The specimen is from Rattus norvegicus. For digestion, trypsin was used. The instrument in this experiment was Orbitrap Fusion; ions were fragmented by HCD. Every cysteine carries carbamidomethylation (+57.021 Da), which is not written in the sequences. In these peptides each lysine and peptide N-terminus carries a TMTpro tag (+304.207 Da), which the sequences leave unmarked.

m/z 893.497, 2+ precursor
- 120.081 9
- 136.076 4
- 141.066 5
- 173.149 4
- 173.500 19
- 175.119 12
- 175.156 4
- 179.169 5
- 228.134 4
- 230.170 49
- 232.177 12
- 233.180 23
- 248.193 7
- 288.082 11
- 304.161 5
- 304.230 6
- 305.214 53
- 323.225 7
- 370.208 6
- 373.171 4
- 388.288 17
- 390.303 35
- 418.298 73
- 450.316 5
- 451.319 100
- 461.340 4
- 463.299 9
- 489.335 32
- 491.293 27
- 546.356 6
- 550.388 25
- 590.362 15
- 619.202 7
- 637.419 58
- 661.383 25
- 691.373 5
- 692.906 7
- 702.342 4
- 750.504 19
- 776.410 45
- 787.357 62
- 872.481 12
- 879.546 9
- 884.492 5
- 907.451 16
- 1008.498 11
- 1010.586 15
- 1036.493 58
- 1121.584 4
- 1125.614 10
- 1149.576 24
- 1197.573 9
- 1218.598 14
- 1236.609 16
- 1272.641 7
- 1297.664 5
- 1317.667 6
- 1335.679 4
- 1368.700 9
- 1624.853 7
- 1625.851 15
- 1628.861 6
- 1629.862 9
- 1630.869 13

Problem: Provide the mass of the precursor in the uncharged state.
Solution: Neutral mass = 2 × (m/z − 1.00728) = 1784.979 Da.

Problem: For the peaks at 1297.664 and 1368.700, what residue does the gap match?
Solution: The match is alanine (A): gap 71.036, residue mass 71.037.

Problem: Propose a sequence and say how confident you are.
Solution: LAGDDMEISVK 99%

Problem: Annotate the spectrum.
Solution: internal-GDD (288.082) | intact tag (305.214) | a1 (390.303) | b1 (418.298) | y1 (451.319) | a2 (461.340) | b2 (489.335) | b3 (546.356) | y2 (550.388) | y3 (637.419) | b4 (661.383) | y4 (750.504) | b5 (776.410) | y5 (879.546) | prec-H2O++ (884.492) | b6 (907.451) | a7 (1008.498) | y6 (1010.586) | b7 (1036.493) | a8 (1121.584) | y7 (1125.614) | b8 (1149.576) | b9-H2O (1218.598) | b9 (1236.609) | y9 (1297.664) | b10-H2O (1317.667) | b10 (1335.679) | y10 (1368.700)

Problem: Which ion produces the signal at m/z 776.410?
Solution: Peak at m/z 776.410, assigned b5: the first 5 residues (LAGDD), charge 1+.